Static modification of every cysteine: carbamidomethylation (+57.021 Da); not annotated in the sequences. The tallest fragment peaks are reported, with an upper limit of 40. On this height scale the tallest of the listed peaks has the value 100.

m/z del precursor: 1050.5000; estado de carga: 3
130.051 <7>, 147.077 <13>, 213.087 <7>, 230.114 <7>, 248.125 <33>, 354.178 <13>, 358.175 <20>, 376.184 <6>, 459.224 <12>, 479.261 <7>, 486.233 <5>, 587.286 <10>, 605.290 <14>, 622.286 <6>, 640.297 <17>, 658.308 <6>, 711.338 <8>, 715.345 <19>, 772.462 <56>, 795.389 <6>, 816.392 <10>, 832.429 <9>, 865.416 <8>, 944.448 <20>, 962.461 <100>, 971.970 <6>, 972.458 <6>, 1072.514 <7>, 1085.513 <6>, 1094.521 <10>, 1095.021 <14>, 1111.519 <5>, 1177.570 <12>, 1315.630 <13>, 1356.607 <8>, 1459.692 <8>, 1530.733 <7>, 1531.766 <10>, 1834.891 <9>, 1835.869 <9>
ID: SGTPDSIASSSSAAHPPGVQPQQPPYTGAQTQ
Conf.: fairly confident
Lower-ranked matches: n/a
Precursor mass error: +2.7 ppm | Backbone bonds with an ion: 9 of 31 | Protein: Protein TFG (TFG, Q92734) | Organism: Homo sapiens | Observed mass: 3148.478 Da | Order not shown by the fragments: S1-I7, A8-H15, P16-Q20, P21-Q23, P25-Y26, T27-A29
Peak labels:
y1-NH3 130.051
y1 147.077
internal PD 213.087
y2-H2O 230.114
y2 248.125
internal QPQ 354.178
y3-H2O 358.175
y3 376.184
internal PPYT 459.224
internal PPGVQ 479.261
y5-H2O 486.233
y6-H2O 587.286
y6 605.290
b7-H2O 640.297
b7 658.308
b8-H2O 711.338
y8 865.416
y9-H2O 944.448
y9 962.461
y10-H2O 1072.514
b23-H2O++ 1085.513
b23++ 1094.521
b23++ 13C 1095.021
y12 1315.630
b15 1356.607

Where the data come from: The sample material stems from Homo sapiens. Fragmentation | HCD.